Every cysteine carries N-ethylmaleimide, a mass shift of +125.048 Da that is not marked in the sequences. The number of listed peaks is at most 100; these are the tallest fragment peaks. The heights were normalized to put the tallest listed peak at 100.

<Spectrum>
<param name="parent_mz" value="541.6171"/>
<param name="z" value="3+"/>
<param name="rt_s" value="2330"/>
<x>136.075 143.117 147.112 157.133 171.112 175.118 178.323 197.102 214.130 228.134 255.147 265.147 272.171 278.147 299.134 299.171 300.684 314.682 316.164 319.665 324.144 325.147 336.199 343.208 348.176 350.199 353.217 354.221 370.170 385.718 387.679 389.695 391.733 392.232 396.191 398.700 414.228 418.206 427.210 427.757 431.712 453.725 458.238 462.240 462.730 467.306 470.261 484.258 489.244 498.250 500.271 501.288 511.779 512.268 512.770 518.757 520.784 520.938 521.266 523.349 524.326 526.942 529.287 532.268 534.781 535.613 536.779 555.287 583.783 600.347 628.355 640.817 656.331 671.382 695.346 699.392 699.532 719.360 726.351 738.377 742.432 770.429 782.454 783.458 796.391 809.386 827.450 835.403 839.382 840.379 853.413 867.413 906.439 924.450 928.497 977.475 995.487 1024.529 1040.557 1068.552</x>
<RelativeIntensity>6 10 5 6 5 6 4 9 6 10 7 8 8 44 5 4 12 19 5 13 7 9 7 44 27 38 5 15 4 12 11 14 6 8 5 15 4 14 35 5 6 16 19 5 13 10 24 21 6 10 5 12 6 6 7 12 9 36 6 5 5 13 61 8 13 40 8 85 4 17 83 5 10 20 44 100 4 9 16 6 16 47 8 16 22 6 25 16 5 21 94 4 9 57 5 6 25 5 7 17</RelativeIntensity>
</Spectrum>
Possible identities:
#1 GRPFAVAAGTGT[Dehydrated]PDAPR, favoured
Annotation:
143.117	internal AV-CO
171.112	internal AV
175.118	y_1
197.102	b_2-NH3
214.130	b_2
255.147	y_2-NH3
265.147	b_5 2+
272.171	y_2
278.147	y_5 2+
299.134	internal GTGT[Dehydrated]
299.171	internal VAAG
314.682	b_6 2+
316.164	internal PFA
319.665	y_6 2+
343.208	y_3
348.176	y_7 2+
350.199	b_7 2+
385.718	b_8 2+
389.695	y_8-H2O 2+
398.700	y_8 2+
414.228	b_9 2+
418.206	y_9-H2O 2+
427.210	y_9 2+
453.725	y_10-H2O 2+
458.238	y_4
462.730	y_10 2+
484.258	b_11-H2O 2+
489.244	y_11-H2O 2+
498.250	y_11 2+
529.287	b_5
534.781	b_12 2+
535.613	p-H2O 3+
555.287	y_5
628.355	b_6
640.817	b_14 2+
695.346	y_7
699.392	b_7
742.432	a_8
770.429	b_8
796.391	y_8
827.450	b_9
835.403	y_9-H2O
853.413	y_9
906.439	y_10-H2O
924.450	y_10
928.497	b_10
977.475	y_11-H2O
995.487	y_11
1040.557	a_12
1068.552	b_12

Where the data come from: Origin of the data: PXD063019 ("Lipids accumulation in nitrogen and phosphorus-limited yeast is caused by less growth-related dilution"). The study covers Yarrowia lipolytica and Rhodotorula toruloides. Sample details: strain: IFO0880; material: cells; method: label-free data-dependent acquisition, Orbitrap Fusion Lumos. Proteolytic enzyme: trypsin. The spectra were recorded with HCD fragmentation.